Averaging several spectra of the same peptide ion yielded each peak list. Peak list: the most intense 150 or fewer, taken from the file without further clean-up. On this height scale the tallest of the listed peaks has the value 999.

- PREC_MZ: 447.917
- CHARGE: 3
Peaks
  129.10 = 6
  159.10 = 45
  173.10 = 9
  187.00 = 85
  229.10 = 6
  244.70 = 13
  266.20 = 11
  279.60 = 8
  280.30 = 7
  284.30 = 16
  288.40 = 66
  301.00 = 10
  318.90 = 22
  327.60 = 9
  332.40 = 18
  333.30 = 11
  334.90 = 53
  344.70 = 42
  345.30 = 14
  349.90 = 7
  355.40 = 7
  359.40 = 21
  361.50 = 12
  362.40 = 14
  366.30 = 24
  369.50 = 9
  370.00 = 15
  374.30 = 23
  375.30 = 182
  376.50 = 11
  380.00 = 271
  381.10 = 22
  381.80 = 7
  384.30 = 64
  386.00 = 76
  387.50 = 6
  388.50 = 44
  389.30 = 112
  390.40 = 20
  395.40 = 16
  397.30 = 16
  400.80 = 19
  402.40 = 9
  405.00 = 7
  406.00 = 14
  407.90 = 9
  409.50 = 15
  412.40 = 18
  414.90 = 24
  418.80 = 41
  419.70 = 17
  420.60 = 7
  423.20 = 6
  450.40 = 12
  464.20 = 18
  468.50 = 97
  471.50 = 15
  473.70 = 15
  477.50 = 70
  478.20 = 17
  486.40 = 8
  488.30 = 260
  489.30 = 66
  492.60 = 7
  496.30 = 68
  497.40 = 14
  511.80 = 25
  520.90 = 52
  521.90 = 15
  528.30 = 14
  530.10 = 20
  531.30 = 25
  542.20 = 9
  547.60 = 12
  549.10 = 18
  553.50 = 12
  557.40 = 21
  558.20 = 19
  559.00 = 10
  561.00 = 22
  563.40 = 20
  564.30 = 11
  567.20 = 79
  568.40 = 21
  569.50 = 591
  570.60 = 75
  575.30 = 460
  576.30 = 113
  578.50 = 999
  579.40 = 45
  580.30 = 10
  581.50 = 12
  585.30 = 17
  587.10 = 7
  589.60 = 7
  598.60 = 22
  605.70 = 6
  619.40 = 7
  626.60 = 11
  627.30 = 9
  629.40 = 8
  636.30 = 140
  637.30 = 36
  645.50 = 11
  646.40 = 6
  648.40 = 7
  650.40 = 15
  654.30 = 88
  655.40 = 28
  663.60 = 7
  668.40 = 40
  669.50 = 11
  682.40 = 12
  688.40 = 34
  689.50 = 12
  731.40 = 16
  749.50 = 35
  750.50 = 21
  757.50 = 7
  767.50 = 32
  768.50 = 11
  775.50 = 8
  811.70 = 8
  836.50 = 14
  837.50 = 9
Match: DAPLVASLSVNQK
Probability: 0.99
Calculated monoisotopic mass: 1340.7300 Da
Bonds covered: 6 of 12
Source protein: Sulfite reductase [NADPH] flavoprotein alpha-component (cysJ, P38038)
Protein's organism: Escherichia coli
Residues the ladder does not order: D1-A2, P3-V5, A6-S7, N11-K13
Peak assignments: 578.50 = y11^2, 569.50 = y11-H2O^2, 575.30 = y5, 488.30 = y4, 375.30 = b8-H2O^2, 636.30 = b7-H2O, 576.30 = y5 isotope, 389.30 = y3, 468.50 = b10-H2O^2, 654.30 = b7, 187.00 = b2, 496.30 = b5, 489.30 = y4 isotope, 384.30 = b8^2, 159.10 = a2, 344.70 = y6^2, 637.30 = b7-H2O isotope, 688.40 = y6, 767.50 = b8, 655.40 = b7 isotope, 390.40 = y3 isotope, 497.40 = b5 isotope, 689.50 = y6 isotope, 768.50 = b8 isotope

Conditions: The sample is from Escherichia coli. Fragmentation: CID. Low-resolution MS/MS; allow 0.5 m/z on fragment masses.